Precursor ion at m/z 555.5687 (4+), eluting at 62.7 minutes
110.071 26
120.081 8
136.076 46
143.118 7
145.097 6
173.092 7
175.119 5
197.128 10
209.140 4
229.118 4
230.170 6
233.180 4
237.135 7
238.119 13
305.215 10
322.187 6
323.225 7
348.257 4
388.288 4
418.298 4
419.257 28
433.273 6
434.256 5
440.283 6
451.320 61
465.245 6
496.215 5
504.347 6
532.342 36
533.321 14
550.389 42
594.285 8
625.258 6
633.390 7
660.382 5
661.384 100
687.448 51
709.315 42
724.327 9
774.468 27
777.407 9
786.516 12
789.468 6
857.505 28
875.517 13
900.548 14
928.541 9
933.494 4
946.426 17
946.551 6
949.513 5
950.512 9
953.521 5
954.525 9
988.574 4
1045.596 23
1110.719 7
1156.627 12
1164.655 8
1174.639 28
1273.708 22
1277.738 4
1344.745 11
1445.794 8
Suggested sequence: (+304.21)-NLELTAVEGSDVHVK(+304.21)
Certainty: confident, 99%
Alternative assignments: none found
Elemental formula: C85[13C]14H165N21[15N]4O31
Calculated monoisotopic mass: 2218.2454 Da
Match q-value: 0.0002
Peak assignments:
ion	m/z
imm(H)	110.071
int TA-CO	145.097
int TA	173.092
int VH-CO	209.140
int VE	229.118
int VH	237.135
whole tag	305.215
b1	419.257
y1	451.320
a2	504.347
b2	532.342
y2	550.389
a3	633.390
b3	661.384
y3	687.448
b4	774.468
y4	786.516
b5-H2O	857.505
b5	875.517
b6-H2O	928.541
b6	946.551
y6	988.574
y7	1045.596
y8-H2O	1156.627
y8	1174.639
y9	1273.708
y10	1344.745
y11	1445.794

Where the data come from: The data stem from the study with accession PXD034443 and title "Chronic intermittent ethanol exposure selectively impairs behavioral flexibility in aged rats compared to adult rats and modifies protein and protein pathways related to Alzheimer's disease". Sample: Rattus norvegicus. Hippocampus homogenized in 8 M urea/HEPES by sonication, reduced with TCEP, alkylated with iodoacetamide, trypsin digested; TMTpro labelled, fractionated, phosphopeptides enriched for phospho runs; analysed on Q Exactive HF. Sample details: material: hippocampus; time: aged (70 weeks old at start); tmt mix: ethanol gavage and water gavage rats; fraction: 22. Cleaved with trypsin. Note that the instrument was Q Exactive HF.